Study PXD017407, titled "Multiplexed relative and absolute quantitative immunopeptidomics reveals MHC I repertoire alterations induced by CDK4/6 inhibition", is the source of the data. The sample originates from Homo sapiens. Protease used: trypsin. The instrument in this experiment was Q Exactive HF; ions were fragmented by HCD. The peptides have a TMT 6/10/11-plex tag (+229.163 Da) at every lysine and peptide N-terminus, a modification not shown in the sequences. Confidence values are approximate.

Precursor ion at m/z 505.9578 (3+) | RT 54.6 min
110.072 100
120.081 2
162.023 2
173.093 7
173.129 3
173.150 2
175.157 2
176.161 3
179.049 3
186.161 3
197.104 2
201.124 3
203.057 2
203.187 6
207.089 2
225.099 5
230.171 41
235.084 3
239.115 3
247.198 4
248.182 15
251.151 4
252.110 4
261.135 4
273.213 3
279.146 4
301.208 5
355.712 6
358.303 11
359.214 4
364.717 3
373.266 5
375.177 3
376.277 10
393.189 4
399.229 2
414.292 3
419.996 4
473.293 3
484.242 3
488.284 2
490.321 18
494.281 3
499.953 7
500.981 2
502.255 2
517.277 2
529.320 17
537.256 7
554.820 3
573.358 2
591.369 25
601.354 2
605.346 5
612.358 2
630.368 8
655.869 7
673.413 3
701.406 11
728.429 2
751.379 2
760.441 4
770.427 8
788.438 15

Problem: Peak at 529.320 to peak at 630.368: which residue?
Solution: Gap: 101.048 | Match: threonine (T) | Residue mass: 101.048

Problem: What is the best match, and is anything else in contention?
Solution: ALDTASHTNK
Reliability: near certain

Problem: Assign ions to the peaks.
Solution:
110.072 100 imm H
120.081 2 ?
162.023 2 ?
173.093 7 int. TA
173.129 3 ?
173.150 2 ?
175.157 2 ?
176.161 3 ?
179.049 3 ?
186.161 3 ?
197.104 2 int. SH-28
201.124 3 ?
203.057 2 ?
203.187 6 ?
207.089 2 int. SH-18
225.099 5 int. SH
230.171 41 cleaved tag
235.084 3 ?
239.115 3 int. HT
247.198 4 ?
248.182 15 ?
251.151 4 ?
252.110 4 ?
261.135 4 ?
273.213 3 a1
279.146 4 ?
301.208 5 b1
355.712 6 y4-18^2
358.303 11 ?
359.214 4 ?
364.717 3 y4^2
373.266 5 ?
375.177 3 ?
376.277 10 y1
393.189 4 ?
399.229 2 y5-18^2
414.292 3 b2
419.996 4 ?
473.293 3 y2-17
484.242 3 ?
488.284 2 ?
490.321 18 y2
494.281 3 y7^2
499.953 7 parent-18^3
500.981 2 ?
502.255 2 ?
517.277 2 ?
529.320 17 b3
537.256 7 ?
554.820 3 ?
573.358 2 y3-18
591.369 25 y3
601.354 2 ?
605.346 5 ?
612.358 2 b4-18
630.368 8 b4
655.869 7 ?
673.413 3 a5
701.406 11 b5
728.429 2 y4
751.379 2 ?
760.441 4 a6
770.427 8 b6-18
788.438 15 b6

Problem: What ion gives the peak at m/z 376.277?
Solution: At m/z 376.277 the ion is y1, which denotes the last residue (K), charge 1+.

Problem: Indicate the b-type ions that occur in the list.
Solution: b1, b2, b3, b4, b5 and b6.

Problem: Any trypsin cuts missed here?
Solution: Missed cleavages: none.

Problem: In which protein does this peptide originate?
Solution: Sortilin (SORT1, Q99523), residues 809 to 818.